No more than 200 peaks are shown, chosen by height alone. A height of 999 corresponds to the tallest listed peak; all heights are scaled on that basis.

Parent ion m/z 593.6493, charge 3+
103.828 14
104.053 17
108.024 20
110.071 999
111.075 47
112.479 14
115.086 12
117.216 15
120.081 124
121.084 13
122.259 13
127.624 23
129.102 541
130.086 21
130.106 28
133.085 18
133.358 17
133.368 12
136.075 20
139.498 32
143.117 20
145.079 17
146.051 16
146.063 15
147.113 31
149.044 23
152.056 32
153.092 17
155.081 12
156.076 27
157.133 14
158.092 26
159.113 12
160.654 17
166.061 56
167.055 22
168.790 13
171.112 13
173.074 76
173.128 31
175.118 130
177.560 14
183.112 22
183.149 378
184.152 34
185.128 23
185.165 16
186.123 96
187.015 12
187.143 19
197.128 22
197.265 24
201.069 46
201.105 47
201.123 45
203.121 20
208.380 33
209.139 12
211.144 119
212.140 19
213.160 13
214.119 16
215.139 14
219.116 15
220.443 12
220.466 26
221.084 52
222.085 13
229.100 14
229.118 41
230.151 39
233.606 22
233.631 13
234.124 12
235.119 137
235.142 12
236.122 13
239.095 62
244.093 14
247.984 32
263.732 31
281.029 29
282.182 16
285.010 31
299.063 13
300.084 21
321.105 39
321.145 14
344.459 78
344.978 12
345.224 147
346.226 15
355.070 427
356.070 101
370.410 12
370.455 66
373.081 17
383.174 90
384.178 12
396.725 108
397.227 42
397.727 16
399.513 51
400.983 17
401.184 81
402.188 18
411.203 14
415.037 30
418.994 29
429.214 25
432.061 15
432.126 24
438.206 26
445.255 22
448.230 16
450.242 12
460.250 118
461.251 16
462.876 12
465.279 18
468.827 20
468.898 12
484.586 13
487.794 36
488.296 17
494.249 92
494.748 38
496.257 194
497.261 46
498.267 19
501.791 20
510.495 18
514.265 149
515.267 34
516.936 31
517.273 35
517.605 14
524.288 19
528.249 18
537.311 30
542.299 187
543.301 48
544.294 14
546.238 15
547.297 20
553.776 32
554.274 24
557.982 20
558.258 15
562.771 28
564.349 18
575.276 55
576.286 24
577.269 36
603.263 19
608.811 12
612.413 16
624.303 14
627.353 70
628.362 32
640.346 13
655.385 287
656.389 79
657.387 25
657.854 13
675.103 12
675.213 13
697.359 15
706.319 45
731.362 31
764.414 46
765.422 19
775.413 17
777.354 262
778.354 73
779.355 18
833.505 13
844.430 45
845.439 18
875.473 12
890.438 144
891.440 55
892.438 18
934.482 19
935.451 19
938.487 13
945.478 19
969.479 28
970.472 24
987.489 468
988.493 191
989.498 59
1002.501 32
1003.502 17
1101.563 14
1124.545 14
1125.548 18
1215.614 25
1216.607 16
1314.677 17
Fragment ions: 175.118 = y1+, 345.224 = y3+, 460.250 = y4+, 575.276 = y5+, 706.319 = y6+, 777.354 = y7+, 890.438 = y8+, 987.489 = y9+, 494.249 = y9++, 1124.545 = y10+, 429.214 = b4+, 542.299 = b5+, 655.385 = b6+, 396.725 = b7++, 445.255 = b8++, 501.791 = b9++, 537.311 = b10++, 158.092 = y1-NH3+, 969.479 = y9-H2O+, 553.776 = y10-H2O++, 183.112 = b2-CH4SO+, 229.100 = b2-H2O+, 282.182 = b3-CH4SO+, 411.203 = b4-H2O+, 524.288 = b5-H2O+, 219.116 = a2+, 143.117 = internal GL-CO, 157.133 = internal IA-CO, 171.112 = internal GL, 183.149 = internal PI-CO, 185.128 = internal IA, 197.128 = internal T[Dehydrated]L, 211.144 = internal PI, 235.119 = internal HP, 528.249 = internal PIAMD, 104.053 = immonium M, 110.071 = immonium H, 111.075 = immonium H 13C, 184.152 = internal PI-CO 13C, 236.122 = internal HP 13C, 346.226 = y3+ 13C, 397.227 = b7++ 13C, 397.727 = b7++ 13C2, 461.251 = y4+ 13C, 494.748 = y9++ 13C, 543.301 = b5+ 13C, 554.274 = y10-H2O++ 13C, 656.389 = b6+ 13C, 657.387 = b6+ 13C2, 778.354 = y7+ 13C, 779.355 = y7+ 13C2, 891.440 = y8+ 13C, 892.438 = y8+ 13C2, 988.493 = y9+ 13C, 989.498 = y9+ 13C2, 1125.548 = y10+ 13C
Best match: M[Oxidation]VVT[Dehydrated]LIHPIAMDDGLR (fairly confident)
PTMs: oxidation on M1 and dehydration on T4
Chemical formula: C78H131N21O22S2
Error: +2.3 ppm
Bonds covered: 11 of 15
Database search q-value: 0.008
Order not fixed by the main ion series: M1-T4, G14-L15

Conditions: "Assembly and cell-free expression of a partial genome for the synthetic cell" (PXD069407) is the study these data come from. Conditions of this sample: material: cell-free expression reaction (PURE system); time: 16 h at 37 °C; extract: tryptic digest. Digestion of the proteins employed trypsin. Instrument of acquisition: Q Exactive.